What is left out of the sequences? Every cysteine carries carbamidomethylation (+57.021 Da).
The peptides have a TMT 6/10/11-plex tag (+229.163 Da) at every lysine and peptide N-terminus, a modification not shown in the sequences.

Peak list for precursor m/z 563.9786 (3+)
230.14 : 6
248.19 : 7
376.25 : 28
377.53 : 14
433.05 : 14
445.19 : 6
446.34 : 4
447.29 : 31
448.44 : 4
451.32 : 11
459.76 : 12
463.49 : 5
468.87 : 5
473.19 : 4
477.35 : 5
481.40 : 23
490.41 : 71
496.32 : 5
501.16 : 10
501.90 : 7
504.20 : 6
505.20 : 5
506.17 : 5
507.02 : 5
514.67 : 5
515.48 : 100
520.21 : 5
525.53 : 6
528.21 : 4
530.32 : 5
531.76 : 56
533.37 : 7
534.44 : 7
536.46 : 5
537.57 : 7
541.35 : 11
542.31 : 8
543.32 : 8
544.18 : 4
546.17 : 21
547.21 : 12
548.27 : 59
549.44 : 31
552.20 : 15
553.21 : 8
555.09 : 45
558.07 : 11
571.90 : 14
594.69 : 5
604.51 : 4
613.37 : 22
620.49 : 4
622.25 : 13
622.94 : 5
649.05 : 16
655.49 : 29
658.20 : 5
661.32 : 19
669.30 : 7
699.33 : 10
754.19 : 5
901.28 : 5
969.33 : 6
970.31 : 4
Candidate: EHEEFQITAK
Est. probability: 0.99
PTMs: only the fixed ones
Chemical formula: C70[13C]8H122N16[15N]2O23
Monoisotopic mass: 1688.9139 Da
Matched intensity: 43%
Cleavages seen: 8 of 9
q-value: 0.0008
Protein: Triple functional domain protein (TRIO, O75962)
Residues: 1181-1190
Measured neutral mass: 1688.914 Da
Marked peaks: 376.25 y1, 447.29 y2, 548.27 y3, 661.32 y4, 468.87 y6++, 533.37 y7++, 496.32 b2, 754.19 b4, 377.53 b4++, 901.28 b5, 451.32 b5++, 515.48 b6++, 571.90 b7++, 622.25 b8++, 530.32 y3-H2O, 459.76 y6-H2O++, 613.37 b8-H2O++, 649.05 b9-H2O++, 558.07 p-H2O+++, 448.44 y2 M+1

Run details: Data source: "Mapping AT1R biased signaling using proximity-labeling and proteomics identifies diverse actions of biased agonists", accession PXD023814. The analysed material came from Homo sapiens. The sample: material: cells (streptavidin-enriched proximity-labeled proteins); genotype: doxycycline-inducible AT1R-APEX overexpression; extract: biotin-streptavidin enrichment; method: TMT multiplexed labeling, Orbitrap. Protein cleavage by trypsin. Ions fragmented via CID. Fragment m/z values are accurate only to about 0.5.